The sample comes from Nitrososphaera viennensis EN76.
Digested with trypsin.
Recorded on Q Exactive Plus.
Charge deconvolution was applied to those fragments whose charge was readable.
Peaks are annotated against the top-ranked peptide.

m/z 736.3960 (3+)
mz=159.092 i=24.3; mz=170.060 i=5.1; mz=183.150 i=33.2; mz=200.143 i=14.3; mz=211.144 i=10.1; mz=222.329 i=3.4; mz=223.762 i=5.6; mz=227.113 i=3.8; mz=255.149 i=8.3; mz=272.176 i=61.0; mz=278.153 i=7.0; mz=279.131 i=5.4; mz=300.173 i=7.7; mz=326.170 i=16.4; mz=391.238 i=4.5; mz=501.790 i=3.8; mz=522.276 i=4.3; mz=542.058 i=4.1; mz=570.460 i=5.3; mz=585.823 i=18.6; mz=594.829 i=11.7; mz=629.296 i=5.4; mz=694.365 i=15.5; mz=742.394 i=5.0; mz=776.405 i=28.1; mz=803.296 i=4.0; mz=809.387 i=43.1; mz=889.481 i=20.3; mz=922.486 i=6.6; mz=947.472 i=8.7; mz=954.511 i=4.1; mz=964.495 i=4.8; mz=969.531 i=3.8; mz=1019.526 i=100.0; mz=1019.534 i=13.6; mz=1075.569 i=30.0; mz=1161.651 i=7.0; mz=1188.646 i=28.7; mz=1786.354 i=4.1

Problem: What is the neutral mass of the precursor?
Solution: 2206.166 Da, which is the difference m/z − 1.00728 multiplied by 3.

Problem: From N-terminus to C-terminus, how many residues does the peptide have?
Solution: The peptide has 18 residues.

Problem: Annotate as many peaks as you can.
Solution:
* 278.15 = y2
* 391.24 = y3
* 522.28 = y4
* 694.37 = y6
* 809.39 = y7
* 922.49 = y8
* 1019.53 = y9
* 954.51 = y16^2
* 300.17 = b2
* 947.47 = b7
* 1075.57 = b8
* 1188.65 = b9
* 594.83 = b9^2
* 585.82 = b9-H2O^2
* 272.18 = a2
* 183.15 = int LP-CO
* 211.14 = int LP
* 326.17 = int PID
* 629.30 = int PIDTAM
* 159.09 = imm. W

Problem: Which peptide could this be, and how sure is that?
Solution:
1. WLTFRQDKLPIDTAMLMK (99%)

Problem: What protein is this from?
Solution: DUF192 domain-containing protein (NVIE_009760, A0A060HEV5), residues 63 to 80.